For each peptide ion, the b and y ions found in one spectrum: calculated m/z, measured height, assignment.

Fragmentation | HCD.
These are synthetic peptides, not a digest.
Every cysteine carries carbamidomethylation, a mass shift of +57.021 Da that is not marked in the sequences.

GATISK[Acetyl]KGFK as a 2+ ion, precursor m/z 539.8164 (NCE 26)
* 129.066,600 b2+
* 147.113,1500 y1+
* 230.114,3799 b3+
* 294.181,400 y2+
* 343.198,500 b4+
* 351.203,900 y3+
* 368.721,500 y6++
* 425.263,2400 y7++
* 430.230,400 b5+
* 475.787,8398 y8++
* 511.306,1200 y9++
* 649.403,1801 y5+
* 728.430,600 b7+
* 736.435,10000 y6+
* 785.452,400 b8+
* 849.519,2800 y7+
* 932.520,1100 b9+
* 950.567,1700 y8+

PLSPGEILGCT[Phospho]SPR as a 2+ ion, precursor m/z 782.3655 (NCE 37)
* 175.119,1899 y1+
* 211.144,10000 b2+
* 272.172,3201 y2+
* 298.176,6602 b3+
* 359.204,3501 y3+
* 452.250,500 b5+
* 581.293,1000 b6+
* 757.270,2300 y6+
* 870.354,1700 y7+
* 983.438,900 y8+
* 1266.555,1400 y11+

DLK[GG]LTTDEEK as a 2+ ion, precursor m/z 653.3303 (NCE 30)
* 147.113,900 y1+
* 229.118,500 b2+
* 276.155,1100 y2+
* 405.198,700 y3+
* 471.256,5400 b3+
* 520.225,800 y4+
* 539.275,5400 y8++
* 584.340,1000 b4+
* 595.817,1300 y9++
* 621.273,1801 y5+
* 685.388,400 b5+
* 722.320,6499 y6+
* 835.404,10000 y7+
* 1077.542,2400 y8+

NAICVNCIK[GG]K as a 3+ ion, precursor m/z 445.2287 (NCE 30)
* 147.113,6201 y1+
* 186.087,8398 b2+
* 299.171,5400 b3+
* 331.686,600 y4++
* 388.708,1000 y5++
* 389.251,10000 y2+
* 438.242,600 y6++
* 459.202,2000 b4+
* 502.335,4900 y3+
* 518.257,3101 y7++
* 558.270,1300 b5+
* 662.365,5698 y4+
* 776.408,9600 y5+
* 875.477,3799 y6+
* 1035.507,2700 y7+

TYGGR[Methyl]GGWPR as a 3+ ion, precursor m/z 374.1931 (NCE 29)
* 175.119,600 y1+
* 272.172,600 y2+
* 400.220,300 y7++
* 428.730,10000 y8++
* 510.262,3999 y9++
* 515.273,200 y4+
* 572.294,900 y5+

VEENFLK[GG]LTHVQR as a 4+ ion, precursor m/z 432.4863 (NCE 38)
* 175.119,3101 y1+
* 229.118,2800 b2+
* 270.156,2800 y4++
* 303.178,3799 y2+
* 320.680,1801 y5++
* 358.161,800 b3+
* 377.222,1300 y6++
* 402.246,5601 y3+
* 472.204,800 b4+
* 498.291,4099 y7++
* 539.305,6201 y4+
* 554.833,1500 y8++
* 619.272,500 b5+
* 628.367,700 y9++
* 640.353,10000 y5+
* 685.389,100 y10++
* 753.437,7402 y6+
* 995.574,1500 y7+
* 1108.659,400 y8+

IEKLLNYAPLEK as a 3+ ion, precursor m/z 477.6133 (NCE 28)
* 147.113,800 y1+
* 243.134,1100 b2+
* 243.650,1801 y4++
* 276.155,1400 y2+
* 279.168,300 y5++
* 356.224,200 b6++
* 360.700,200 y6++
* 371.229,900 b3+
* 389.239,700 y3+
* 437.755,500 b7++
* 473.274,100 b8++
* 484.313,800 b4+
* 486.292,10000 y4+
* 557.329,3701 y5+
* 594.853,2700 y10++
* 597.397,700 b5+
* 659.374,5000 y11++
* 711.440,1100 b6+
* 720.393,2300 y6+
* 834.436,1700 y7+
* 874.503,800 b7+
* 945.540,300 b8+
* 947.520,1300 y8+
* 1042.593,200 b9+
* 1060.604,1100 y9+

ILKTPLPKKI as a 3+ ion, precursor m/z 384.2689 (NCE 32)
* 132.102,1100 y1+
* 227.175,1000 b2+
* 260.197,6299 y2+
* 277.189,700 b5++
* 348.244,600 y6++
* 388.292,1500 y3+
* 398.768,400 y7++
* 456.318,1600 b4+
* 462.816,700 y8++
* 485.345,10000 y4+
* 510.352,500 b9++
* 519.358,700 y9++
* 553.371,1000 b5+
* 598.429,800 y5+
* 695.481,4800 y6+
* 796.529,2600 y7+

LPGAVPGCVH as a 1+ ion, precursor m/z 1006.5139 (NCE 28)
* 156.077,400 y1+
* 255.145,300 y2+
* 339.203,300 b4+
* 415.176,300 y3+
* 438.271,1000 b5+
* 569.250,10000 y5+
* 668.318,500 y6+
* 739.356,200 y7+
* 752.376,800 b8+
* 796.377,1400 y8+
* 851.444,1000 b9+
* 893.430,700 y9+

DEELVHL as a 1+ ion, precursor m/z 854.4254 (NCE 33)
* 245.077,2100 b2+
* 269.161,10000 y2+
* 368.229,1500 y3+
* 374.119,6602 b3+
* 481.313,400 y4+
* 487.203,3601 b4+
* 586.272,800 b5+
* 610.356,200 y5+
* 723.331,1200 b6+
* 739.398,200 y6+

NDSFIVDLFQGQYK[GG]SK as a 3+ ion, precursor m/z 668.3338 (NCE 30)
* 147.113,800 y1+
* 230.077,7202 b2+
* 234.145,2300 y2+
* 317.109,1801 b3+
* 412.717,200 y6++
* 464.178,1100 b4+
* 476.283,2500 y3+
* 476.746,600 y7++
* 550.280,1500 y8++
* 577.262,1100 b5+
* 606.822,900 y9++
* 639.346,3401 y4+
* 664.336,1400 y10++
* 676.330,400 b6+
* 713.870,2600 y11++
* 767.405,1500 y5+
* 770.412,1700 y12++
* 791.357,1300 b7+
* 824.426,10000 y6+
* 843.946,600 y13++
* 887.462,1500 y14++
* 904.441,900 b8+
* 944.976,300 y15++
* 952.485,4500 y7+
* 1051.510,200 b9+
* 1099.553,3501 y8+
* 1212.637,900 y9+
* 1236.589,100 b11+
* 1327.664,1801 y10+
* 1426.733,800 y11+